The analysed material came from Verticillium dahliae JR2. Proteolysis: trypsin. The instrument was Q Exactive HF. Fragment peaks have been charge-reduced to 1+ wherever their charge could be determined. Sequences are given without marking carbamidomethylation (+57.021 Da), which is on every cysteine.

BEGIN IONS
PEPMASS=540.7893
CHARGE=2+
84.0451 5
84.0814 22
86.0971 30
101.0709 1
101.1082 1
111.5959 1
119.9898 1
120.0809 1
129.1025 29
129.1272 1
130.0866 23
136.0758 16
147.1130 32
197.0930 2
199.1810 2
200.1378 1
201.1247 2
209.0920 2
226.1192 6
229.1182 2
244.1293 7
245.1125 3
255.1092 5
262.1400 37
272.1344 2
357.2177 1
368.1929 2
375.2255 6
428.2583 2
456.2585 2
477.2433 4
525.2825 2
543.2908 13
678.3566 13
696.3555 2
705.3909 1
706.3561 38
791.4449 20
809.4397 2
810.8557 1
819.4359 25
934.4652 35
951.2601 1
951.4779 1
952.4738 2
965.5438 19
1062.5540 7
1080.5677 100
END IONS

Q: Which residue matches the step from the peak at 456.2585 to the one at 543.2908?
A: The spacing of 87.0323 matches serine (S), whose residue mass is 87.0320.

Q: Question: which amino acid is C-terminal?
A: Residue: lysine (K).

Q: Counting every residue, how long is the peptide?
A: 9 residues long.

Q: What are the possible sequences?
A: DRLASYLDK
How sure: 99%
Lower-ranked matches: none close

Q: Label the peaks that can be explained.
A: [(84.0814, "imm K-NH3"), (86.0971, "imm L/I"), (101.1082, "imm K"), (129.1025, "y1-H2O"), (130.0866, "y1-NH3"), (136.0758, "imm Y"), (147.1130, "y1"), (201.1247, "int LD-CO"), (229.1182, "int LD"), (244.1293, "y2-H2O"), (245.1125, "y2-NH3"), (255.1092, "b2-NH3"), (262.1400, "y2"), (272.1344, "b2"), (368.1929, "b3-NH3"), (375.2255, "y3"), (456.2585, "b4"), (525.2825, "b5-H2O"), (543.2908, "b5"), (678.3566, "y6-H2O"), (696.3555, "y6"), (706.3561, "b6"), (791.4449, "a7"), (809.4397, "y7"), (819.4359, "b7"), (934.4652, "b8"), (965.5438, "y8"), (1080.5677, "p")]